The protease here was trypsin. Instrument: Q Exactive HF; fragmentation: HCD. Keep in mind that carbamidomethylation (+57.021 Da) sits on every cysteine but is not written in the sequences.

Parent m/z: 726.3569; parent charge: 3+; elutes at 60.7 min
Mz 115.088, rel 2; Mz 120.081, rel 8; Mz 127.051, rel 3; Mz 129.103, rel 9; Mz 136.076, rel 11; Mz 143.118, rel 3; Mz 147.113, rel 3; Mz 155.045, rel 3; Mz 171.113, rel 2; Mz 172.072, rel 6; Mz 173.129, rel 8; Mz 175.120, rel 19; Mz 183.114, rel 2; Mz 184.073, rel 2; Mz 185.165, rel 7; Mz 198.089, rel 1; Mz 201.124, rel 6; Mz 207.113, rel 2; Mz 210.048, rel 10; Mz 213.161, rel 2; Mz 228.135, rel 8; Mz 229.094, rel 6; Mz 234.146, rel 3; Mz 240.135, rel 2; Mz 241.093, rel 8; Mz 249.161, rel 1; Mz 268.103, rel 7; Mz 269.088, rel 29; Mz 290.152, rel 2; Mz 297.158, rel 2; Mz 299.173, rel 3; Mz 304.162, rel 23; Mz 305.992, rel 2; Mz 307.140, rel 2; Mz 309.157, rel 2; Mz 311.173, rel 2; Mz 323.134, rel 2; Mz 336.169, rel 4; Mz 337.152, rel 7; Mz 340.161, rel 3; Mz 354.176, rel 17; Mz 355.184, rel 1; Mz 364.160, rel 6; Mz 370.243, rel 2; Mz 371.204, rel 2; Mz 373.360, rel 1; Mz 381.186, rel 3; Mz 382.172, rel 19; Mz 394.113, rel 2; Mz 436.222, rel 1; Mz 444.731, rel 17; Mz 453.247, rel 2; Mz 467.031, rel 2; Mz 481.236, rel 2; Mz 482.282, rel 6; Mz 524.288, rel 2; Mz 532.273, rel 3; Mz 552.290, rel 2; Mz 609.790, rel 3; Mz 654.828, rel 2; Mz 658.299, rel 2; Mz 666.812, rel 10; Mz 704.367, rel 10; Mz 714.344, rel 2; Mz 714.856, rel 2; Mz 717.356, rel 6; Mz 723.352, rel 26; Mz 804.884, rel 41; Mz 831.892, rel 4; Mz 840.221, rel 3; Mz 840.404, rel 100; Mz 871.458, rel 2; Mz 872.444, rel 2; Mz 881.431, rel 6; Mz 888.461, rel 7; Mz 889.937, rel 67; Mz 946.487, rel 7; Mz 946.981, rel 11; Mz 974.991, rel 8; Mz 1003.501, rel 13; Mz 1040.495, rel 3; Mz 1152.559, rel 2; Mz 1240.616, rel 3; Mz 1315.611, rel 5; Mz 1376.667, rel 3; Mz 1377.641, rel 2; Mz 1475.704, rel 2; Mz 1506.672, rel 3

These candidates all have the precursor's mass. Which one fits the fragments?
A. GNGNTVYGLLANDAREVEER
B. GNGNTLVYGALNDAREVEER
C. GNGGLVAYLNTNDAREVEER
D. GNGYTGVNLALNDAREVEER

Answer: C, GNGGLVAYLNTNDAREVEER.

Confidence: 99%
Interpreted peaks:
* 136.076 = imm. Y
* 143.118 = internal GL-CO
* 155.045 = b2-NH3
* 171.113 = internal GL
* 172.072 = b2
* 175.120 = y1
* 185.165 = internal LV-CO
* 213.161 = internal LV
* 228.135 = internal LN
* 229.094 = b3
* 268.103 = b4-H2O
* 269.088 = b4-NH3
* 304.162 = y2
* 381.186 = b5-H2O
* 382.172 = b5-NH3
* 436.222 = y7-NH3++
* 444.731 = y7++
* 481.236 = b6-NH3
* 532.273 = y4
* 609.790 = y10++
* 658.299 = y11-NH3++
* 666.812 = y11++
* 723.352 = y12++
* 804.884 = y13++
* 831.892 = y14-NH3++
* 840.404 = y14++
* 881.431 = y15-NH3++
* 888.461 = y7
* 889.937 = y15++
* 946.487 = y16++
* 946.981 = y16++ isotope
* 974.991 = y17++
* 1003.501 = y18++